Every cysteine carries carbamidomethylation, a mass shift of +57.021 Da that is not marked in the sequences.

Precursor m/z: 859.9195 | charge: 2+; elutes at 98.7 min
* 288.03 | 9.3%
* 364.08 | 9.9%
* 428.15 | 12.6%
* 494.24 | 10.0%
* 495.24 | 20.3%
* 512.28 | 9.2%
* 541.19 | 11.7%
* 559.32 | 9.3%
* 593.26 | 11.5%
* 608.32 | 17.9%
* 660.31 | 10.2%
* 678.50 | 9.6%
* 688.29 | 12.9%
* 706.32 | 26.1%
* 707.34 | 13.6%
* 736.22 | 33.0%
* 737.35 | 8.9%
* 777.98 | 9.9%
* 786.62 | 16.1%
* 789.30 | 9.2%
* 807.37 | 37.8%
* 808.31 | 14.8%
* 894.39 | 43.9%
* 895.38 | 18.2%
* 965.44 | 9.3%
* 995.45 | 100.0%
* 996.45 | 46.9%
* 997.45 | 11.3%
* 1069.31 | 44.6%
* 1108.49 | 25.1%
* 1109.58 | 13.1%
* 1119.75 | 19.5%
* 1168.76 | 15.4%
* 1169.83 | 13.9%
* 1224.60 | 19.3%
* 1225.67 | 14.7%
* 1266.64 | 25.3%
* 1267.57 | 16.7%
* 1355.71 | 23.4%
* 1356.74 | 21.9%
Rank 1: FSAFGTITSAKIMTDE
Estimated confidence: 99%
Molecular formula: C76H119N17O26S | Precursor mass error: +0.7 ppm | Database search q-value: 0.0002 | Source protein: Polyadenylate-binding protein, cytoplasmic and nuclear (pab1, P31209) | Residues: 384-399 | Species: Schizosaccharomyces pombe | Observed mass: 1717.824 Da
Matched peaks:
* 288.03 | 9.3% [b3-H2O]
* 364.08 | 9.9% [y3]
* 428.15 | 12.6% [?]
* 494.24 | 10.0% [?]
* 495.24 | 20.3% [y4]
* 512.28 | 9.2% [?]
* 541.19 | 11.7% [?]
* 559.32 | 9.3% [?]
* 593.26 | 11.5% [b6-H2O]
* 608.32 | 17.9% [y5]
* 660.31 | 10.2% [?]
* 678.50 | 9.6% [b13++]
* 688.29 | 12.9% [?]
* 706.32 | 26.1% [b7-H2O]
* 707.34 | 13.6% [b7-H2O M+1]
* 736.22 | 33.0% [y6]
* 737.35 | 8.9% [y6 M+1]
* 777.98 | 9.9% [?]
* 786.62 | 16.1% [y15++ or b15++]
* 789.30 | 9.2% [y7-H2O]
* 807.37 | 37.8% [y7]
* 808.31 | 14.8% [y7 M+1]
* 894.39 | 43.9% [y8]
* 895.38 | 18.2% [y8 M+1]
* 965.44 | 9.3% [b10-H2O]
* 995.45 | 100.0% [y9]
* 996.45 | 46.9% [y9 M+1]
* 997.45 | 11.3% [?]
* 1069.31 | 44.6% [?]
* 1108.49 | 25.1% [y10]
* 1109.58 | 13.1% [y10 M+1]
* 1119.75 | 19.5% [?]
* 1168.76 | 15.4% [?]
* 1169.83 | 13.9% [?]
* 1224.60 | 19.3% [b12]
* 1225.67 | 14.7% [b12 M+1]
* 1266.64 | 25.3% [y12]
* 1267.57 | 16.7% [y12 M+1]
* 1355.71 | 23.4% [b13]
* 1356.74 | 21.9% [b13 M+1]

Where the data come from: The biological material was derived from Schizosaccharomyces pombe OY26. Conditions of this sample: strain: oy26; material: whole cell lysate; extract: in-gel digest with GluC. Proteins were digested with Glu-C. Precursors were fragmented using CID; instrument: LTQ Orbitrap Elite. MS2 resolution: low (0.5 m/z tolerance).